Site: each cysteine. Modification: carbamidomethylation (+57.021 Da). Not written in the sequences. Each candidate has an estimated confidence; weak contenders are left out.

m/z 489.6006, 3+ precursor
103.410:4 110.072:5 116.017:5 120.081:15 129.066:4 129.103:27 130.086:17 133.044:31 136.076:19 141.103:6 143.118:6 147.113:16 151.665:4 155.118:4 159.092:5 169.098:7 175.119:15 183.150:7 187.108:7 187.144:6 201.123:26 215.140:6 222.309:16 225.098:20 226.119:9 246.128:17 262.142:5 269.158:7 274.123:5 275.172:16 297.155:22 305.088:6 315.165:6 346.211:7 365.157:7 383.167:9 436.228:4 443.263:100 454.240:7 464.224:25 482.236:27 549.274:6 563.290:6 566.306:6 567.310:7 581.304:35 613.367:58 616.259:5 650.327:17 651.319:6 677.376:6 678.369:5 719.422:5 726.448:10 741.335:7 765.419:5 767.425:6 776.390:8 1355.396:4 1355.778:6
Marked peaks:
* 147.113 = y1 +K
* 275.172 = y3 +GA
* 346.211 = y4 +A
* 443.263 = y5 +P
* 613.367 = y7 +GL
* 726.448 = y8 +I
* 225.098 = b2 +SH
* 383.167 = b4 +GT
* 482.236 = b5 +V
* 581.304 = b6 +V
* 741.335 = b7 +C
* 129.103 = y1-H2O
* 130.086 = y1-NH3
* 201.123 = y2-NH3
* 365.157 = b4-H2O
* 464.224 = b5-H2O
* 563.290 = b6-H2O
* 454.240 = a5
* 129.066 = internal-AG
* 141.103 = internal-PA-CO
* 169.098 = internal-PA
* 226.119 = internal-PAG
* 246.128 = internal-CI-CO
* 274.123 = internal-CI
* 297.155 = internal-PAGA
* 110.072 = Imm-H
* 133.044 = Imm-C(cam)
Peptide: SHGTVVCIGLPAGAK
Conf.: very strong, 99%
Formula: C63H107N19O19S | Explained intensity: 69% | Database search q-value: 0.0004 | From protein: alcohol dehydrogenase (SMACR_05994, A0A8S8ZUQ5) | Protein's organism: Sordaria macrospora | Order not fixed by the main ion series: S1-H2, G3-T4, G9-L10, G13-A14

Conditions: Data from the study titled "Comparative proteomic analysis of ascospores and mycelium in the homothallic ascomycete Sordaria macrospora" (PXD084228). Sample origin: Sordaria macrospora. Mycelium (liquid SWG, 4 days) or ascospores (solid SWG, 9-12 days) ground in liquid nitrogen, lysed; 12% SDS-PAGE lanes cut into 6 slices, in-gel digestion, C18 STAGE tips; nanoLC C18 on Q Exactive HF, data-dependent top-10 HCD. Sample conditions: genotype: wild type; medium: SWG medium. Proteolysis: trypsin. Acquired on Q Exactive HF with HCD.